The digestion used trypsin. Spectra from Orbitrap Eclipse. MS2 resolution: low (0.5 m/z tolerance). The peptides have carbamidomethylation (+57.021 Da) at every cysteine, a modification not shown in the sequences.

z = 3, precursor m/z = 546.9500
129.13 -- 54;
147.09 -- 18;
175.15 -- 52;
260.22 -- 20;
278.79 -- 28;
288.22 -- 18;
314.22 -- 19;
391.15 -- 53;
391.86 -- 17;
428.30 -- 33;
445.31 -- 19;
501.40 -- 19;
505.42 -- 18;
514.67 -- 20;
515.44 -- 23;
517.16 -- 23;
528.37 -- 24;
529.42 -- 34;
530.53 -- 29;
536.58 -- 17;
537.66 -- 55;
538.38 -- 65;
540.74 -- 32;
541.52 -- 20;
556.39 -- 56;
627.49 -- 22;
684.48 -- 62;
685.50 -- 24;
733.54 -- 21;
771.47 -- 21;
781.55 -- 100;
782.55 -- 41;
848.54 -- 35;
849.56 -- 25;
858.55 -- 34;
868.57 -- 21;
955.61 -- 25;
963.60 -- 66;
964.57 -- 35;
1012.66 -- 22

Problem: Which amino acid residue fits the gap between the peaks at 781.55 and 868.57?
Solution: That is a gap of 87.02, so it matches serine (S) (residue mass 87.03).

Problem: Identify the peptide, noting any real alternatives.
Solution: RAAEQAGSSPSFFKR (confidence 99%)

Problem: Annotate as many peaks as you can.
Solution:
ion	m/z
a1	129.13
y1	175.15
b5²⁺	278.79
b6²⁺	314.22
b4	428.30
a5	528.37
b5-H2O	538.38
b5	556.39
b6	627.49
y5 or b7	684.48
b8	771.47
y6	781.55
y6 13C	782.55
b9	858.55
y7	868.57
y8 or b10	955.61
y9	1012.66

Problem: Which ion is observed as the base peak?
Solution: Ion: y6. m/z: 781.55. Corresponds to the last 6 residues (PSFFKR), charge 1+.

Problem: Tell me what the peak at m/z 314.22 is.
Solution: Ion b6²⁺ is the peak at m/z 314.22: the first 6 residues (RAAEQA), charge 2+.